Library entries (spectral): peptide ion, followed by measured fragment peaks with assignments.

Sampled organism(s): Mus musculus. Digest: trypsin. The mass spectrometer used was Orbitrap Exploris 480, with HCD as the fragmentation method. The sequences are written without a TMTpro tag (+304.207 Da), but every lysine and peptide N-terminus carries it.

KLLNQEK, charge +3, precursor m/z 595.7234
136.077,585
175.121,188
230.172,705
232.179,165
233.182,192
305.217,425 = cleaved tag
369.265,276 = b1²⁺
388.290,198
411.810,178
425.807,303 = b2²⁺
451.324,811 = y1
482.350,245 = b3²⁺
522.362,344
539.372,224 = b4²⁺
580.368,275 = y2
667.923,190 = b6²⁺
708.429,264 = y3
737.523,200 = b1
740.978,176
762.278,368
812.022,327
812.516,458
813.015,637
814.519,656
815.021,821
815.523,999
822.471,510 = y4
875.364,321
935.556,287 = y5
1048.641,258 = y6
1458.899,166
1460.893,186
1462.887,355
1464.883,543
1466.886,253
1468.902,208
1470.904,477
1472.911,496
1474.919,736
1476.921,479
Est. probability: 99%

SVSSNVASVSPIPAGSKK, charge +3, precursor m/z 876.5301
183.151,108
230.172,199
305.216,87 = cleaved tag
381.213,138
390.218,102
392.250,146 = b1
439.753,375
442.277,101
451.324,129 = y1
475.272,164
491.319,210 = b2
509.783,79
518.787,86
578.352,180 = b3
598.391,772 = y6²⁺
647.373,84 = b4-H2O
665.385,150 = b4
703.461,142 = y8²⁺
746.438,138
746.977,93 = y9²⁺
747.478,103 = y9²⁺ iso1
779.428,898 = b5
878.497,424 = b6
949.535,401 = b7
1018.557,247 = b8-H2O
1027.684,196 = y4
1036.569,259 = b8
1038.649,96
1039.652,184
1040.656,247
1098.722,78 = y5
1117.626,147 = b9-H2O
1135.637,130 = b9
1195.775,999 = y6
1204.658,119 = b10-H2O
1222.669,189 = b10
1236.230,98
1405.916,206 = y8
1433.813,79
1492.946,126 = y9
Est. probability: 99%

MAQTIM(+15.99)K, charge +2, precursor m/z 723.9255
175.120,68
230.172,237
233.182,100
248.196,66
276.219,84
305.216,242 = cleaved tag
388.255,87
408.264,65 = a1
436.258,220 = b1
451.323,308 = y1
507.296,127 = b2
534.362,187 = y2-CH4SO
582.365,158
587.352,104
635.356,191 = b3
647.446,85 = y3-CH4SO
652.846,161
688.400,119
691.925,999 = parent-CH4SO²⁺
695.450,95
736.404,200 = b4
796.500,99
801.485,102
821.493,175 = a5
849.489,146 = b5
932.527,147 = b6-CH4SO
947.590,112 = y6-CH4SO
995.596,65
1078.634,71
1153.679,72
1220.717,138
1221.709,295
1222.706,368
1225.714,233
1226.719,328
1227.723,409
1266.743,153
1285.712,65
1286.705,110
1291.723,89
Est. probability: 95%

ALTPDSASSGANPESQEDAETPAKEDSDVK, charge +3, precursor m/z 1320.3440
227.105,69 = internal-PE
230.172,289
305.217,139 = cleaved tag
348.259,71 = a1
376.255,414 = b1
451.324,309 = y1
489.340,506 = b2
546.362,83
550.393,370 = y2
562.393,71 = a3
572.378,66 = b3-H2O
590.389,999 = b3
686.269,84 = internal-PESQED
752.454,333 = y4
787.329,82
798.965,395 = y9²⁺
802.470,391 = b5
849.490,210 = y10²⁺
867.482,143 = y5
873.060,97
889.503,126 = b6
914.011,70 = y11²⁺
942.530,64 = b7-H2O
949.530,171 = y12²⁺
960.540,205 = b7
996.526,151 = y6
1007.044,68 = y13²⁺
1047.573,126 = b8
1134.605,78 = b9
1146.606,74
1179.111,77 = y16²⁺
1191.629,131 = b10
1262.667,206 = b11
1292.163,171 = y18²⁺
1376.710,507 = b12
1428.828,65 = y7
1441.802,87
1596.924,361 = y9
1685.823,92
1697.974,116 = y10
Est. probability: 99%